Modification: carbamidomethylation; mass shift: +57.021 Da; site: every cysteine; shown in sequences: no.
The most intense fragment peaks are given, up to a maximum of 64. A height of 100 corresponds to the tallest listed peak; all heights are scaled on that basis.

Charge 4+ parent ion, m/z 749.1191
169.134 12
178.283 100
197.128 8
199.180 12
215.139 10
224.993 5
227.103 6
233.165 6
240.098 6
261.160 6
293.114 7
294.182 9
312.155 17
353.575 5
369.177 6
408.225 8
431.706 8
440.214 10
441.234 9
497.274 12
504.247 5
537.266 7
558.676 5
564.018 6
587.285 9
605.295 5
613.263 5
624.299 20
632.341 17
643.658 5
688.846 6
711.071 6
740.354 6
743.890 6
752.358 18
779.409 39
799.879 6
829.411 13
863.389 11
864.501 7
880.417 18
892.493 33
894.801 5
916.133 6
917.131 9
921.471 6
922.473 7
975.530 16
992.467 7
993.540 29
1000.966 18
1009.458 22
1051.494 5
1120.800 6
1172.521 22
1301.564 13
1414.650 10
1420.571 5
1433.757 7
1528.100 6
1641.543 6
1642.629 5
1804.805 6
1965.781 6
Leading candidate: KFNIEFITPVDGAFLEYEQQSENFK 99%
Molecular formula: C139H201N31O43 | Calculated mass: 2992.4495 Da | Mass error: -0.7 ppm | Share of listed intensity explained: 60% | Backbone bonds with an ion: 15 of 24 | Observed mass: 2992.447 Da
Matched peaks: 169.134 int PV-CO, 197.128 int PV, 215.139 int IT, 233.165 int FI-CO, 261.160 int FI, 293.114 int EY, 294.182 y2, 312.155 int PVD, 369.177 int PVDG, 408.225 y3, 431.706 y7-H2O²⁺, 440.214 int PVDGA, 497.274 b8²⁺, 504.247 int FNIE, 537.266 y4, 587.285 int PVDGAF, 624.299 y5, 632.341 b5, 752.358 y6, 779.409 b6, 863.389 y7-NH3, 864.501 a7, 880.417 y7, 892.493 b7, 975.530 b8-H2O, 993.540 b8, 1000.966 y17²⁺, 1009.458 y8, 1051.494 y18²⁺, 1172.521 y9, 1301.564 y10, 1414.650 y11, 1804.805 y15

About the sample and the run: Crosslinking mass spectrometry was used to probe how binding of the delta subunit and HelD reshapes Bacillus subtilis RNA polymerase. RNAP purified from a helD/rpoE deletion strain was assembled alone, with delta, with HelD, or with both. Each complex was crosslinked with sulfo-SDA and analysed unfractionated and as size-exclusion fractions enriched for crosslinked peptides. Sample conditions: organism: Bacillus subtilis; material: purified RNA polymerase complex; genotype: RNAP from helD and rpoE (delta) deletion strain; treatment: none (RNAP alone); extract: SEC-enriched crosslinked peptides; fraction: SEC fraction 5. Digest: trypsin. What were the spectra measured on? Orbitrap Fusion Lumos.